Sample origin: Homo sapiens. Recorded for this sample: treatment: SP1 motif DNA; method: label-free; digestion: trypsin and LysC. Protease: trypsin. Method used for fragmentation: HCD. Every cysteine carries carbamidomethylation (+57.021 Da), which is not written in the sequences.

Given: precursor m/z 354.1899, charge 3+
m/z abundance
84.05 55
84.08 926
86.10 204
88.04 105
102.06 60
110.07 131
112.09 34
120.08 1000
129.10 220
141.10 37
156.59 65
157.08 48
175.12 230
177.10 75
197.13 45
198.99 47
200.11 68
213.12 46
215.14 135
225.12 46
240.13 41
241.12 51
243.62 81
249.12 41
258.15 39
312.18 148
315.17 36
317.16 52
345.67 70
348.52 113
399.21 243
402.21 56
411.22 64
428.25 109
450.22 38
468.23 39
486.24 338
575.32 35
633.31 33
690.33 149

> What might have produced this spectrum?
* KELGFSSHR [99%]

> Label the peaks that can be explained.
Imm-E-H2O at 84.05; Imm-K-NH3 at 84.08; Imm-L/I at 86.10; Imm-E at 102.06; Imm-H at 110.07; Imm-R-NH3 at 112.09; Imm-F at 120.08; y2++ at 156.59; y1 at 175.12; y3++ at 200.11; b2-H2O at 240.13; b2-NH3 at 241.12; y4++ at 243.62; b2 at 258.15; y2 at 312.18; y5++ at 317.16; y6++ at 345.67; precursor-NH3+++ at 348.52; y3 at 399.21; y7++ at 402.21; b4-NH3 at 411.22; b4 at 428.25; y4-H2O at 468.23; y4 at 486.24; b5 at 575.32; y5 at 633.31; y6 at 690.33